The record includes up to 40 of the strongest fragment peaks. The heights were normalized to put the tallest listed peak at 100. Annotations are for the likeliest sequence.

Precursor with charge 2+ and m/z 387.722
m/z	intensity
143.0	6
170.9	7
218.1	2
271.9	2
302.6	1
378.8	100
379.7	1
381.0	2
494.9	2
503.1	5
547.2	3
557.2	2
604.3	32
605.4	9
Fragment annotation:
mz,ion
218.1,y2
503.1,y5
604.3,y6
170.9,b2
271.9,b3
557.2,b6
143.0,a2
378.8,prec-H2O²⁺
605.4,y6+i
Proposed peptides: {"GITGLDAK": "highly likely, 90%"}
Mods: none
Matched intensity: 95%
Cleavages seen: 3 of 7
Residues the ladder does not order: G1-I2, G4-D6, A7-K8

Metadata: Cleaved with trypsin. Which instrument? LTQ Orbitrap. Fragment m/z values are accurate only to about 0.5.